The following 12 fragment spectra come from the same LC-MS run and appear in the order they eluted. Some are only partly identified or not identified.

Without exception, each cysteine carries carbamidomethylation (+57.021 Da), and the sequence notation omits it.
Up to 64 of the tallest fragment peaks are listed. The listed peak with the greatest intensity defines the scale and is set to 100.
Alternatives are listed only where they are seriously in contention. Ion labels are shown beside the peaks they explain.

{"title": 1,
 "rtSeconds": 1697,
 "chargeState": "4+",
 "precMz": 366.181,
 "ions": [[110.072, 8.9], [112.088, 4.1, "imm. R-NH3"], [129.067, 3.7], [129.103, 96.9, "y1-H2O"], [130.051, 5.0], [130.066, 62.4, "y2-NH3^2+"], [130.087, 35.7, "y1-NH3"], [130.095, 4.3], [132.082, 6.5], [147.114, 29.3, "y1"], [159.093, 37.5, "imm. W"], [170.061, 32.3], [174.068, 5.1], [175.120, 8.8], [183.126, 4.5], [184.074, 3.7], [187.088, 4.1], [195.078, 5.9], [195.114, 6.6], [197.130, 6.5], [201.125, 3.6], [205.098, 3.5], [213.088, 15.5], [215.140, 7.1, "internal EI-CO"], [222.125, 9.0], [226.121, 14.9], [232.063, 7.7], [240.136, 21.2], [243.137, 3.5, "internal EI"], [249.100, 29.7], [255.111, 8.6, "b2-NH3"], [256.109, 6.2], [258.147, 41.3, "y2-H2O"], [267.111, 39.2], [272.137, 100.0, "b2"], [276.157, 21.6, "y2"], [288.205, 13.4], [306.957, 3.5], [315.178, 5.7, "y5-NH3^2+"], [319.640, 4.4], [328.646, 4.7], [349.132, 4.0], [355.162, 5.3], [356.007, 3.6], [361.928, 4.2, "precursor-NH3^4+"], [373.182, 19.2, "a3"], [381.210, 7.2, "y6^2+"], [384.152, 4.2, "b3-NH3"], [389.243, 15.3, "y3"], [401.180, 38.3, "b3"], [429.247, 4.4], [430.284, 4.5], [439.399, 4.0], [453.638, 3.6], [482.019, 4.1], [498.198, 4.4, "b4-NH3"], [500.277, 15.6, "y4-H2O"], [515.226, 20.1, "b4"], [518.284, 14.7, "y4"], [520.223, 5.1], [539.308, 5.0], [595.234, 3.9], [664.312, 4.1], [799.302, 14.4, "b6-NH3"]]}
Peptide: RDENWDKEIEK - 99%

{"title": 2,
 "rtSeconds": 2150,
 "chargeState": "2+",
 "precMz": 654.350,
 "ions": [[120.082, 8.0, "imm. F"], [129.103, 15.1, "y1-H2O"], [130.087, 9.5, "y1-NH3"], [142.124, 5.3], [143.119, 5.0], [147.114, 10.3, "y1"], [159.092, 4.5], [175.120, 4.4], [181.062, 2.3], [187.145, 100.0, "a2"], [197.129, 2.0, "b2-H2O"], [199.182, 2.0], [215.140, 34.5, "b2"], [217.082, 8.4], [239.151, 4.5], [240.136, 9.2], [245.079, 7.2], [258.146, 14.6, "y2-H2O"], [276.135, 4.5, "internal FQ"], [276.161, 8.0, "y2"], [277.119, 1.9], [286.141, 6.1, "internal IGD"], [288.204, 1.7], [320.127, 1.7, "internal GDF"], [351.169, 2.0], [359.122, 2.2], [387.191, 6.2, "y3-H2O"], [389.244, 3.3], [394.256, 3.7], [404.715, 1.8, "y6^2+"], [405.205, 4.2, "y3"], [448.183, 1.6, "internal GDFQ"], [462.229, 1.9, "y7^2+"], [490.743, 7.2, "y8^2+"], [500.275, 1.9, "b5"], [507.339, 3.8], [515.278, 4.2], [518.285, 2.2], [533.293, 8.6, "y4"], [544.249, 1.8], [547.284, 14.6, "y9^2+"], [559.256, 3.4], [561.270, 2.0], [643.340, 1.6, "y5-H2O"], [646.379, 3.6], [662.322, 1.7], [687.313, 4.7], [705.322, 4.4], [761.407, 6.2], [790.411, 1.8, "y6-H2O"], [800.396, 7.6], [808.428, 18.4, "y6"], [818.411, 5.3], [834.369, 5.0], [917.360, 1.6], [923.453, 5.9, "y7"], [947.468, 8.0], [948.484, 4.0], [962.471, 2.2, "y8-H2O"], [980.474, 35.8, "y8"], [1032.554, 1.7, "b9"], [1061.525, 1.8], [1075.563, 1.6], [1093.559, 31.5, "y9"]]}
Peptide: TIIGDFQKEQ[Deamidated]K - 99%

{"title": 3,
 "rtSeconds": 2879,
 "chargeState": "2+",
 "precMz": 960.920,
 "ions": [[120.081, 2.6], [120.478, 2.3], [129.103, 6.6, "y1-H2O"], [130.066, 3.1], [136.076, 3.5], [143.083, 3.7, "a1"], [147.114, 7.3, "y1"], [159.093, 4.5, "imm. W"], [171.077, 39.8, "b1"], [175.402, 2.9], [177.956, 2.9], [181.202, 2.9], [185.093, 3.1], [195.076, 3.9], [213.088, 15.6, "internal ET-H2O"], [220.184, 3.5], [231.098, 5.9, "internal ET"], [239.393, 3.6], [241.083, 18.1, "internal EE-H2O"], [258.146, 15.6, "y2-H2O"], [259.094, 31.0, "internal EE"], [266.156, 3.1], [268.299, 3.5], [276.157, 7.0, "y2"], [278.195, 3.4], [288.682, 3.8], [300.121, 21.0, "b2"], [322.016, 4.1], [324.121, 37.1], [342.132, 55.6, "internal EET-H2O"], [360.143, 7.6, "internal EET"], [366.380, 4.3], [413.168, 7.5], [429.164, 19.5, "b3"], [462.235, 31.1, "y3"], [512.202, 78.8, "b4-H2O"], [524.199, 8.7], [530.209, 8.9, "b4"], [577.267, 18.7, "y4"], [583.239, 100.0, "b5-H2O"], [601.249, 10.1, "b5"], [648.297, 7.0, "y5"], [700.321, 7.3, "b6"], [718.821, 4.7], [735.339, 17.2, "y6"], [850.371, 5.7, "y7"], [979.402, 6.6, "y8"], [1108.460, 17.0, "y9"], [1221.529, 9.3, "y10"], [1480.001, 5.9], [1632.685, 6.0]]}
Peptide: [Acetyl]-QEETAVLEEDSADWEK - 90%

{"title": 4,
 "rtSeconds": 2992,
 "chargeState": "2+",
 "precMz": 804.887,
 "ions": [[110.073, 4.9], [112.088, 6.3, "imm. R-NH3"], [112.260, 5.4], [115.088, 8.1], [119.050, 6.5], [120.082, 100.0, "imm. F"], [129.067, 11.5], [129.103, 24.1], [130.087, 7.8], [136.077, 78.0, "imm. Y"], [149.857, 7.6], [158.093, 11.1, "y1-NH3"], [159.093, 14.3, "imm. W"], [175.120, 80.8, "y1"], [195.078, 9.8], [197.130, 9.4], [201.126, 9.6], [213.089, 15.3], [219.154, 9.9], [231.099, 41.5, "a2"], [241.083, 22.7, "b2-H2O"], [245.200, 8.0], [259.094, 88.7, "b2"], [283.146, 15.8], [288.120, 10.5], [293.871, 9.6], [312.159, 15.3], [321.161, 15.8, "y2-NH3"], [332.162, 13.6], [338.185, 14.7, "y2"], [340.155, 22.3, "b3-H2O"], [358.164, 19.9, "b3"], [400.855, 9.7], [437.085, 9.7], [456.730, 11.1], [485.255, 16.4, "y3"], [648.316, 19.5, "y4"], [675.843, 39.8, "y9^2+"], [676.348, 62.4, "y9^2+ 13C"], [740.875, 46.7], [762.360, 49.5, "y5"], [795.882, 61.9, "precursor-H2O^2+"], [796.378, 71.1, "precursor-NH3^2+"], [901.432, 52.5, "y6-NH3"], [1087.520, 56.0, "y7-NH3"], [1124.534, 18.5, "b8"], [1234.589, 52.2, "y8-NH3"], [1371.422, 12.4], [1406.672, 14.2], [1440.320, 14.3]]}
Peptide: EEVFWRNYFYR - 99%

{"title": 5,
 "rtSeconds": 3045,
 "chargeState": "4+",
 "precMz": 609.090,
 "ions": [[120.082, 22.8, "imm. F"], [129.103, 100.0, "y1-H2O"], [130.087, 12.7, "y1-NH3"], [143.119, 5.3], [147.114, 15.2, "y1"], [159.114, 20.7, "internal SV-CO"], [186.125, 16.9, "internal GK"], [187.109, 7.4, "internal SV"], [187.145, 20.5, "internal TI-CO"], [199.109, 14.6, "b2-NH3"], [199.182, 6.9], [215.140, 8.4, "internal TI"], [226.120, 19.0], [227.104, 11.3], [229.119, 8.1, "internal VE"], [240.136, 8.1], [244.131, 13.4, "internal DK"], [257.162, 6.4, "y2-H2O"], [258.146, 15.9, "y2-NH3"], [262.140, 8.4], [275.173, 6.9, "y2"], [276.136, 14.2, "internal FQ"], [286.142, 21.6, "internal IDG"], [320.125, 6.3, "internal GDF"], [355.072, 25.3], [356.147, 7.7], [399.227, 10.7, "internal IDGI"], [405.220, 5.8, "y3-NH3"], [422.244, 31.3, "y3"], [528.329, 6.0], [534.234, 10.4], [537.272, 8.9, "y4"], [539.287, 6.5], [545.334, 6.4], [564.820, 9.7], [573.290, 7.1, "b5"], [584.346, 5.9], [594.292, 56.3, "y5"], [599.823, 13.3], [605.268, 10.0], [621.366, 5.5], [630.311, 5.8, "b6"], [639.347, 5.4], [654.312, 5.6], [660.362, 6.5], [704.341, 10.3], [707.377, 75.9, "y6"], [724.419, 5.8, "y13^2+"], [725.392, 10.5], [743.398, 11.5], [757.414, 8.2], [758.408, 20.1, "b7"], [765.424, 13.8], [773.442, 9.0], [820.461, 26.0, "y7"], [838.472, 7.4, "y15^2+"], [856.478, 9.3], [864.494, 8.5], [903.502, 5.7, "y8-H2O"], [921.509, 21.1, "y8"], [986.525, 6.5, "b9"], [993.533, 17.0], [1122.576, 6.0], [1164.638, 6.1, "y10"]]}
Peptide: KSVEEGKIDGIIDKTIIGDFQK - 99%

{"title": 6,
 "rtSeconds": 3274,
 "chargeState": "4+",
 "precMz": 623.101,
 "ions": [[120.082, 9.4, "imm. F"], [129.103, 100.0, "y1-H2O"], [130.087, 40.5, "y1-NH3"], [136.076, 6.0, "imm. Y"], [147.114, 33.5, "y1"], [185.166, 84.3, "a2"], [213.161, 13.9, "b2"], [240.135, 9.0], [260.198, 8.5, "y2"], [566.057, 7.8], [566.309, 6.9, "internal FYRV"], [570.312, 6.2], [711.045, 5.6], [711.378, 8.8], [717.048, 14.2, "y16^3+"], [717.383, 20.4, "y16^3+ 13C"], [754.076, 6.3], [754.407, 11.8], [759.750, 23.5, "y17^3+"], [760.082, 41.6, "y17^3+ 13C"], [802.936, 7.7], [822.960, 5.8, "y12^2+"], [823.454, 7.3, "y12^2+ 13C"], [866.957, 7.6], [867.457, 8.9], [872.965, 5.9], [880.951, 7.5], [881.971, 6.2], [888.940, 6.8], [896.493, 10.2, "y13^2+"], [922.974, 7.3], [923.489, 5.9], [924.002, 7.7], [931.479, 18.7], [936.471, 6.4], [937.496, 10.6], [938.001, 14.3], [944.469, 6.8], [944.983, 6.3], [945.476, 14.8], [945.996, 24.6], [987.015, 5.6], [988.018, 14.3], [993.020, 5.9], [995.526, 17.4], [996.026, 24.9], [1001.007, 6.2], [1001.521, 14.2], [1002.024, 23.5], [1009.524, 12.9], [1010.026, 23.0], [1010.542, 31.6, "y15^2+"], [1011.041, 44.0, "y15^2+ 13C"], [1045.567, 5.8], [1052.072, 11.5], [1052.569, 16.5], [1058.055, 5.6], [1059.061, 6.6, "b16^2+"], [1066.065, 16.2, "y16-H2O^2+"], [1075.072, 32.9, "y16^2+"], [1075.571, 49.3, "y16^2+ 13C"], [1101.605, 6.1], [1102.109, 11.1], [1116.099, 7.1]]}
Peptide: LVKEEVFWRNYFYRVSLIK - 90%

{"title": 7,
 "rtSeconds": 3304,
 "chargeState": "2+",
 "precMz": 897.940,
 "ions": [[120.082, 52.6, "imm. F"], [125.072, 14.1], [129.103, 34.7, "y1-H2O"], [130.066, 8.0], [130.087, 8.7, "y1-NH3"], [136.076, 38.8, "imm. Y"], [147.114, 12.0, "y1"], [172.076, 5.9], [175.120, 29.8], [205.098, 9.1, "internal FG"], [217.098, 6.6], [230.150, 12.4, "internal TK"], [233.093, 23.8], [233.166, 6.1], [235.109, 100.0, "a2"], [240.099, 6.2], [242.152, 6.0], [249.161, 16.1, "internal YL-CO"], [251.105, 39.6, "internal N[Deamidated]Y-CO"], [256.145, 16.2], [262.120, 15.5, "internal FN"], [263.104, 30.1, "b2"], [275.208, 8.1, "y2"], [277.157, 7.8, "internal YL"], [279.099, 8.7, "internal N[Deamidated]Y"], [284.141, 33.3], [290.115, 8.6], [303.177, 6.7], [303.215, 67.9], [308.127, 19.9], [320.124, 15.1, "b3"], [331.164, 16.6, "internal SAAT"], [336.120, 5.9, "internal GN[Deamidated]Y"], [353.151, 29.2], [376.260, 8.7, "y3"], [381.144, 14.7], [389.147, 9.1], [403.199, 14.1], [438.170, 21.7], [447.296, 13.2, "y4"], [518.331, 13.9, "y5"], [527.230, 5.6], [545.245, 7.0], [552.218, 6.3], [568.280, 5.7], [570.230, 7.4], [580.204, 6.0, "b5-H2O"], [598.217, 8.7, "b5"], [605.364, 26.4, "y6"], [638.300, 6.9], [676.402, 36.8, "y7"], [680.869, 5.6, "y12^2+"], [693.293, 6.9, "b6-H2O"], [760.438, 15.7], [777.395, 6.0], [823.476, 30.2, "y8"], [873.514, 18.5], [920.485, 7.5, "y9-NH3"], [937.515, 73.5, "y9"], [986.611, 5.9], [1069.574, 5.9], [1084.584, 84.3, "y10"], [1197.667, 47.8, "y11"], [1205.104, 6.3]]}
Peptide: DFGN[Deamidated]YLFNFASAATKK - 99%

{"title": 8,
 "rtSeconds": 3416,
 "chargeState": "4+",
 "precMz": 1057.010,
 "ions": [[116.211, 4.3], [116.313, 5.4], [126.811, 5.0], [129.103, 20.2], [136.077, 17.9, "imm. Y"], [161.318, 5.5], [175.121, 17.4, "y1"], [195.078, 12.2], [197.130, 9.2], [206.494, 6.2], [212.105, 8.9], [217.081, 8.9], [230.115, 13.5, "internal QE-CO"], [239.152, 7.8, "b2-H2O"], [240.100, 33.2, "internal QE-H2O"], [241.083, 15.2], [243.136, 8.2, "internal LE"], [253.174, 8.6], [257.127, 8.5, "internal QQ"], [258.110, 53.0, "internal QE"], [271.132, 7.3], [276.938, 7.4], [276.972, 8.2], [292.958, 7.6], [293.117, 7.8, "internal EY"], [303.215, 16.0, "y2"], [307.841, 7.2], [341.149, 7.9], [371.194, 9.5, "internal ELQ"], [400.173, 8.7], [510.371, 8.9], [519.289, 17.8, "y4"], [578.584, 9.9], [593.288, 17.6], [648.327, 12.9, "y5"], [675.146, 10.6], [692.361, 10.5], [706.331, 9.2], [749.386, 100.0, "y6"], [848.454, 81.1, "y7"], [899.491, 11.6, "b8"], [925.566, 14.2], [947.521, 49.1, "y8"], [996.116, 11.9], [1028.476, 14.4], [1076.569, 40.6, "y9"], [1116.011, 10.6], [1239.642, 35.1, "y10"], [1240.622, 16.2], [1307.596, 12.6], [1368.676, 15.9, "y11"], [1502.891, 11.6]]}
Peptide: KQEETAVLEEDSADWEKELQQELQEYEVVTESEKR - 90%

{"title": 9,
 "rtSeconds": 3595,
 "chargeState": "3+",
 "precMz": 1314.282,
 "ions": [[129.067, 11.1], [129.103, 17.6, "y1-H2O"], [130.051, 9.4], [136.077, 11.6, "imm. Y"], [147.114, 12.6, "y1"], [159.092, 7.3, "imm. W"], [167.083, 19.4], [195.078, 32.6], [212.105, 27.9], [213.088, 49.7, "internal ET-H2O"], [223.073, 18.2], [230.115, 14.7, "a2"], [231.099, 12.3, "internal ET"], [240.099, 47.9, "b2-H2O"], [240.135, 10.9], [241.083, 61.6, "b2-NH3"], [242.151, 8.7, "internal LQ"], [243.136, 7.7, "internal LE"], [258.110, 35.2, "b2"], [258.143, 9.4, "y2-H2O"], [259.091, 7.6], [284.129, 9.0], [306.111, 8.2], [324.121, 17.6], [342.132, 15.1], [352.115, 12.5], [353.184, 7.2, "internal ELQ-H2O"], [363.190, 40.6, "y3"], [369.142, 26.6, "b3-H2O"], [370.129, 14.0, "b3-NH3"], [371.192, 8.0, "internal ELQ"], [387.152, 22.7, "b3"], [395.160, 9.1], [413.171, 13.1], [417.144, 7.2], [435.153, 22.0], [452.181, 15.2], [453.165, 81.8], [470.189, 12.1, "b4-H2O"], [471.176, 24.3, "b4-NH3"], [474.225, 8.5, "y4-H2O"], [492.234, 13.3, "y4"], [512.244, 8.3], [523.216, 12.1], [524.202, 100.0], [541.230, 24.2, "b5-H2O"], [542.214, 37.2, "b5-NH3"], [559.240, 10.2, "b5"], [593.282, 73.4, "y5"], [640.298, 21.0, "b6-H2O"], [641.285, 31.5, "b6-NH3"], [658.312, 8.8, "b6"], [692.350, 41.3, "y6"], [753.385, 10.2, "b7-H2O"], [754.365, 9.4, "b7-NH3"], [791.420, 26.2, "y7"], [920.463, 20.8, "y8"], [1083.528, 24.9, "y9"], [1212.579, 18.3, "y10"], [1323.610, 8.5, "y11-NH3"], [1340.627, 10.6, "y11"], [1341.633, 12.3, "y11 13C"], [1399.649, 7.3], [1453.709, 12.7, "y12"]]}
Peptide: QEETAVLEEDSADWEKELQQELQEYEVVTESEK - 90%

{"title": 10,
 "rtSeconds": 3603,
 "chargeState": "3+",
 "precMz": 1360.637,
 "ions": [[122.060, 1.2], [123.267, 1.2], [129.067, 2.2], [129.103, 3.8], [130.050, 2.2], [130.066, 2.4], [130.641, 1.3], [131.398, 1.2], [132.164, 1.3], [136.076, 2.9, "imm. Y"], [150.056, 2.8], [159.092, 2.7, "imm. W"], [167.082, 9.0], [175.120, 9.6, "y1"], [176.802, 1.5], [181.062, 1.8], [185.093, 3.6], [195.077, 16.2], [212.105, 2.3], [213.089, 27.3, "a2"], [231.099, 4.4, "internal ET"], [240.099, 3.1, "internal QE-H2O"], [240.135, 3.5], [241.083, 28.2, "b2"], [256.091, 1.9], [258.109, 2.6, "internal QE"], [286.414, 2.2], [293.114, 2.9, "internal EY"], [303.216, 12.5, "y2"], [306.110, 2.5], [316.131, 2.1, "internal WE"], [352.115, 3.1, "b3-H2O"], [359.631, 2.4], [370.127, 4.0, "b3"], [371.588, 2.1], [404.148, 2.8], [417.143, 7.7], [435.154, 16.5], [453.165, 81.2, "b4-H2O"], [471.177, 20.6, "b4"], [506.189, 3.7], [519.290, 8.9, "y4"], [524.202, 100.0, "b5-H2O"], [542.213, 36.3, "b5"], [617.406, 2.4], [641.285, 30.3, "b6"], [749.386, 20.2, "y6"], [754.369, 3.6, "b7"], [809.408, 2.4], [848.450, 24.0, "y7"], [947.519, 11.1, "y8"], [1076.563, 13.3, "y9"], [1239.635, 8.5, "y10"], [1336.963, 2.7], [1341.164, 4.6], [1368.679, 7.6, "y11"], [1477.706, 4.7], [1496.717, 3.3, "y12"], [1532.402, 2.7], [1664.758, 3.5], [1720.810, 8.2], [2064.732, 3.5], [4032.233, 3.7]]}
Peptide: [Gln->pyro-Glu]-QEETAVLEEDSADWEKELQQELQEYEVVTESEKR - 90%

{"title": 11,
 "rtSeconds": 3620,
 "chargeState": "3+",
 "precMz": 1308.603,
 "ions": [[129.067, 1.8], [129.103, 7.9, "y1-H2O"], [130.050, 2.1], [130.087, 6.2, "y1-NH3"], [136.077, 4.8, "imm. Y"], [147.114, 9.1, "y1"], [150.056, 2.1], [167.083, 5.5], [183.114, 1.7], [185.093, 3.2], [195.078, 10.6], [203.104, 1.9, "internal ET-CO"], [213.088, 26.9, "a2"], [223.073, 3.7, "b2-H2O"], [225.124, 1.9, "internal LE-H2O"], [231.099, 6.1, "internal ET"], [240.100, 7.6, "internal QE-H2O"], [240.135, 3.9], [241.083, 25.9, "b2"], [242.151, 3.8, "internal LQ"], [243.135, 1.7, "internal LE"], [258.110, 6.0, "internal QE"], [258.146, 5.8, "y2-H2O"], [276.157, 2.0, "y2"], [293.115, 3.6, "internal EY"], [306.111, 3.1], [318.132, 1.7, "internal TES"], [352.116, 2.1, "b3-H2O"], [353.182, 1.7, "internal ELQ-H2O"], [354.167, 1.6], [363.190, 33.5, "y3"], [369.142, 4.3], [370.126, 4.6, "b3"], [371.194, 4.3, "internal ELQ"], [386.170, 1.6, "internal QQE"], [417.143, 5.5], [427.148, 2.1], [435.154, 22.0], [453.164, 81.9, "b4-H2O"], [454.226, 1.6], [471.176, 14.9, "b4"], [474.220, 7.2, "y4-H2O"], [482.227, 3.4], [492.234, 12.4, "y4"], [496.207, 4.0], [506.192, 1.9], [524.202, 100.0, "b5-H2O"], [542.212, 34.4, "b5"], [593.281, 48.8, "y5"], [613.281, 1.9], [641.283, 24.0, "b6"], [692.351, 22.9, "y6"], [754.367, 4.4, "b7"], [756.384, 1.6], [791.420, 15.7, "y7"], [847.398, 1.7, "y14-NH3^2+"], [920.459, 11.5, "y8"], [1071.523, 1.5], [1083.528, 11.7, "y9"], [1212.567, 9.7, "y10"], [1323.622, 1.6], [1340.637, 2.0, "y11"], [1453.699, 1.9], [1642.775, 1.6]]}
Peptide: [Gln->pyro-Glu]-QEETAVLEEDSADWEKELQQELQEYEVVTESEK - 99%

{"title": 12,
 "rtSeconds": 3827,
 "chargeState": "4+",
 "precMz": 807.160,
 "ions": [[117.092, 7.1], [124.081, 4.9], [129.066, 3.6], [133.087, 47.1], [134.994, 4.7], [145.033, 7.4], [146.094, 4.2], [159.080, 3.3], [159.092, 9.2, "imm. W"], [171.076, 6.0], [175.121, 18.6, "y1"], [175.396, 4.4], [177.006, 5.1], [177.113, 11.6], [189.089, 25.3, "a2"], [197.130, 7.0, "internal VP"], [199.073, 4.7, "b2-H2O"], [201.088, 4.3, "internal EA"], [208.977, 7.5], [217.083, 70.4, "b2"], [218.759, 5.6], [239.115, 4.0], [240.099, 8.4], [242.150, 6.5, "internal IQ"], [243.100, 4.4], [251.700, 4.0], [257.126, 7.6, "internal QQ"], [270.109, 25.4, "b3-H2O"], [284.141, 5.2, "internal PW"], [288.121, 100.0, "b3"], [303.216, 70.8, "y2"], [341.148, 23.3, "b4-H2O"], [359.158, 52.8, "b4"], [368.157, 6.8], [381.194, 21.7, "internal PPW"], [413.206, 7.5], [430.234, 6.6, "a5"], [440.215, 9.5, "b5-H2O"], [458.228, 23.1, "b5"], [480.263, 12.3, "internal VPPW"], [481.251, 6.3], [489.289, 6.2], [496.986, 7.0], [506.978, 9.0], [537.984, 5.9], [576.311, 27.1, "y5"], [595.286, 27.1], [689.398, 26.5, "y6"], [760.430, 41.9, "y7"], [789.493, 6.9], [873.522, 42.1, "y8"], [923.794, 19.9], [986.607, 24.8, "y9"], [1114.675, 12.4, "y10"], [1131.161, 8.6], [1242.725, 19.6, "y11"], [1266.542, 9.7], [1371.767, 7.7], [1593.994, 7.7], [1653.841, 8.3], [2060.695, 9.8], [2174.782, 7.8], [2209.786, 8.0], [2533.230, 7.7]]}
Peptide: SEAAVPPWVDTNDEETIQQQILALSADKR with an M+1 precursor - 50%; alternatively SEAAVPPWVDTNDEETIQ[Deamidated]QQILALSADKR - 30%; alternatively SEAAVPPWVDTN[Deamidated]DEETIQQQILALSADKR - 5%

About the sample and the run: Origin (species): Homo sapiens. Enzymatic digestion was performed using trypsin. MS2 fragmentation method: HCD.